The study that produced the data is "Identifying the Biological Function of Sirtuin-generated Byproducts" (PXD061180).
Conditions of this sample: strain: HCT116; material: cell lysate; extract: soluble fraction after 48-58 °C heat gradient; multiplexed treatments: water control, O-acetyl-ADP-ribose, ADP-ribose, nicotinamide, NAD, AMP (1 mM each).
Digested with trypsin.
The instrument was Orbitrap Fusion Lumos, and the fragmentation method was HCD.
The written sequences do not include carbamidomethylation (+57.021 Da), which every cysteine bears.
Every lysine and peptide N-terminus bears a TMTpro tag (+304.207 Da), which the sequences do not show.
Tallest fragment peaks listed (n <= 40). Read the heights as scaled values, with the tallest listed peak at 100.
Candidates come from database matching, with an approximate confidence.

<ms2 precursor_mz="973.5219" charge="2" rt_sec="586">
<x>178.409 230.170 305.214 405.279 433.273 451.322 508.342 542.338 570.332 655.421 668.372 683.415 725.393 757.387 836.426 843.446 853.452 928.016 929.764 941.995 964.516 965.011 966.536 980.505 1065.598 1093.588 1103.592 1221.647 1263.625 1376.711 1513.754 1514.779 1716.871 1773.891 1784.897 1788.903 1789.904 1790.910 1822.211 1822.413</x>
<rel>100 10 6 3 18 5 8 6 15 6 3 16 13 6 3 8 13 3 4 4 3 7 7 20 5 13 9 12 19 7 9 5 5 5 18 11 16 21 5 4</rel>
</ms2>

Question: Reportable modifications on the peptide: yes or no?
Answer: No.

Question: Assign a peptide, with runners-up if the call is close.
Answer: QHICHIQGCGK (very strong, 99%)

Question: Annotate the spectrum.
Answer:
b(5)	980.505
y(8)	1263.625
b(1)	433.273
b(3)	683.415
b(2)	570.332
b(6)	1093.588
y(5)	853.452
y(4)	725.393
b(7)	1221.647
y(7)	1103.592
b(4)	843.446
y(2)	508.342
prec-NH3 2+	965.011
y(9)	1376.711
y(6)	966.536
y(10) 2+	757.387
a(2)	542.338
whole tag	305.214
a(3)	655.421
a(6)	1065.598
y(1)	451.322
y(3)	668.372
a(1)	405.279
prec-H2O 2+	964.516
y(5)-NH3	836.426

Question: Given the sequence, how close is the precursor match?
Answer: Theory gives m/z 973.5209; the error is then +1.1 ppm.

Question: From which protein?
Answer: Transcription factor Sp1 (SP1, P08047), residues 625 to 635.

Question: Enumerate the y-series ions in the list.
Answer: y1, y2, y3, y4, y5, y6, y7, y8, y9 and y10.